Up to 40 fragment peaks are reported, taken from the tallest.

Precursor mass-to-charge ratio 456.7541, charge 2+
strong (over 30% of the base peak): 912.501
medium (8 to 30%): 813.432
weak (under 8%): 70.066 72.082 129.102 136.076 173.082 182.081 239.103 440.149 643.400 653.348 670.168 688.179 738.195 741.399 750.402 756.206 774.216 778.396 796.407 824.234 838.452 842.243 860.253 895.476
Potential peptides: {"GPDRARAAV": "probable, 90%"}
Modifications: none
Molecular formula: C37H65N15O12
Theoretical neutral mass: 911.4937 Da
Mass error: -0.1 ppm
Explained intensity: 66%
From protein: Cdc42 effector protein 4 (CDC42EP4, Q9H3Q1)
Neutral mass: 911.494 Da
Order taken from the database: G1-D3, R4-R6, A7-V9
Identified fragments:
643.40	y6
653.35	b6
741.40	y7-NH3
838.45	y8-NH3
778.40	b8-NH3
912.50	p
70.07	imm(P)
72.08	imm(V)

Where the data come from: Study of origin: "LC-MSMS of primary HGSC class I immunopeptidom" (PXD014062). Species: Homo sapiens. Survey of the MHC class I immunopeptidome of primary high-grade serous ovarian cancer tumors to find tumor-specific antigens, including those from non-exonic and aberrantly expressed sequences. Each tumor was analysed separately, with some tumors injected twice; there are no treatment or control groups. Experimental condition: material: ovarian tumor tissue; clinical group: high-grade serous ovarian carcinoma; extract: MHC class I immunoprecipitated peptides (W6/32). Measurement was carried out with no protease digestion. Measured on Q Exactive HF.